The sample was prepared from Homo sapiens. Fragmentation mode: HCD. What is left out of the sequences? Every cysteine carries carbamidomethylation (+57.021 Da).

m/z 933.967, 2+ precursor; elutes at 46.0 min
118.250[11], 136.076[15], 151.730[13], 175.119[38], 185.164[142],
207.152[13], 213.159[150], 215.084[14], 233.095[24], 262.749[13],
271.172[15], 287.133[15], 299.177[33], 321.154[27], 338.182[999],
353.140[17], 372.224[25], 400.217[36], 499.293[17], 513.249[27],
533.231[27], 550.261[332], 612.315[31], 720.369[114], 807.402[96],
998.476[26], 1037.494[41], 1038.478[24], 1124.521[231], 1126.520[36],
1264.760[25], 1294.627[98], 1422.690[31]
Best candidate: LVMTGAGISTESGIPDYR - 0.99
Modifications: none
Elemental formula: C80H131N21O28S
Calculated monoisotopic mass: 1865.9193 Da
Share of listed intensity explained: 88%
Backbone bonds with an ion: 10 of 17
From protein: NAD-dependent protein lipoamidase sirtuin-4, mitochondrial (SIRT4, Q9Y6E7)
Protein positions: 58-75
Taxon: Homo sapiens
Observed mass: 1865.919 Da
Residues the ladder does not order: L1-V2, M3-T4, G5-A6, G7-I8, T10-E11, G13-I14, P15-D16
Interpreted peaks:
338.18 → y2
550.26 → y4
1124.52 → y10
213.16 → b2
185.16 → a2
720.37 → y6
1294.63 → y12
807.40 → y7
1037.49 → y9
175.12 → y1
1422.69 → y14
612.32 → b7-H2O
533.23 → y4-NH3
321.15 → y2-NH3
233.10 → internal MT
136.08 → imm Y
287.13 → internal TGAG
215.08 → internal MT-H2O